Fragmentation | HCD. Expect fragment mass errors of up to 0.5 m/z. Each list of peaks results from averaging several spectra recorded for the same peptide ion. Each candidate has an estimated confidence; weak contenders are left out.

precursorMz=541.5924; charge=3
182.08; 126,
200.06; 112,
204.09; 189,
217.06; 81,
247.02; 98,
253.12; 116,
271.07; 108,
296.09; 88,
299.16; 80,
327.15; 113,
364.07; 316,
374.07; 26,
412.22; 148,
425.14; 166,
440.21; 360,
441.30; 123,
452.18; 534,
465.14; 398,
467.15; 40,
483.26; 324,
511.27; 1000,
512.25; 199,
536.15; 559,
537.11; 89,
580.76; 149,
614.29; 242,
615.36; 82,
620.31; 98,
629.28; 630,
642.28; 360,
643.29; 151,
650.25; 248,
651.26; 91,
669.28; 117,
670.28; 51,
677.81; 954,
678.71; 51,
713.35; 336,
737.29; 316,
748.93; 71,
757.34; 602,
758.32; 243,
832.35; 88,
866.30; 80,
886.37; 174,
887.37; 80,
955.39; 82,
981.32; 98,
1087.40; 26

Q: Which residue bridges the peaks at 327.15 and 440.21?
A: The observed gap, 113.06, agrees with the residue mass of leucine or isoleucine (L/I), 113.08.

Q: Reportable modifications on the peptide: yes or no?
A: Yes, it has carbamidomethylation on C13.

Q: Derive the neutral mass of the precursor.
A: From (m/z − 1.00728) × 3 we get 1621.755 Da.

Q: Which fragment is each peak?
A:
mz,ion
204.09,y2
364.07,y3
465.14,y4
536.15,y5
650.25,y6
737.29,y7
866.30,y8
981.32,y9
327.15,b3
440.21,b4
511.27,b5
642.28,b6
757.34,b7
886.37,b8
1087.40,b10
955.39,b9-H2O
299.16,a3
412.22,a4
614.29,a6
425.14,y8-NH3^2 or y8-H2O^2
441.30,b4 13C
512.25,b5 13C
537.11,y5 13C
643.29,b6 13C
651.26,y6 13C
758.32,b7 13C
887.37,b8 13C

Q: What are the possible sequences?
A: RGILAMDESNATC[+57.0215]GK, 0.99

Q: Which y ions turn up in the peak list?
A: y2, y3, y4, y5, y6, y7, y8 and y9.

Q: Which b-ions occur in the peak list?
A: b3, b4, b5, b6, b7, b8 and b10.

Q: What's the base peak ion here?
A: For m/z 511.27, the assignment is b5: the first 5 residues (RGILA), charge 1+.